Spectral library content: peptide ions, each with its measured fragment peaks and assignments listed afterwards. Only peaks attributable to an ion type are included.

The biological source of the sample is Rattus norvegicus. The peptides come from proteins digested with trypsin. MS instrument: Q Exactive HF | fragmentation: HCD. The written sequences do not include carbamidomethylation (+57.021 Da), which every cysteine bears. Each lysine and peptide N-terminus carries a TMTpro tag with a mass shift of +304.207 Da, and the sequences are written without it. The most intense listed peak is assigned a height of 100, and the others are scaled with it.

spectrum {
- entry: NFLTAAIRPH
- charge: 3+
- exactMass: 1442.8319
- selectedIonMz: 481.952
Product m/z	Int.	assignment
120.081	50.44	immonium F
145.097	9.36	TA-28 internal
156.077	11.22	y1
173.092	7.60	TA internal
235.119	16.87	y2-18
244.129	10.61	TAA internal
253.130	22.16	y2
305.214	9.36	cleaved tag
341.230	7.50	AIR internal
391.262	10.19	a1
392.204	5.51	y3-17
409.231	4.18	y3
412.267	7.67	AAIR internal
419.257	100.00	b1
522.315	11.25	y4
538.331	39.04	a2
566.326	70.46	b2
593.352	19.74	y5
651.414	4.23	a3
664.389	20.36	y6
679.410	7.10	b3
762.447	4.11	b4-18
765.437	24.51	y7
}
How sure: very high, 99%

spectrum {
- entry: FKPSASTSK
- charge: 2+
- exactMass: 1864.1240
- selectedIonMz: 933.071
Product m/z	Int.	assignment
305.215	100.00	cleaved tag
424.288	33.11	a1
451.320	41.91	y1
452.283	52.05	b1
538.353	20.99	y2
639.401	12.87	y3
707.433	14.66	y8^2
726.430	19.16	y4
797.468	11.48	y5
856.591	41.63	a2
884.586	79.91	b2
981.554	76.12	y7
1068.672	9.53	b4
1226.740	10.71	b6
}
How sure: very high, 99%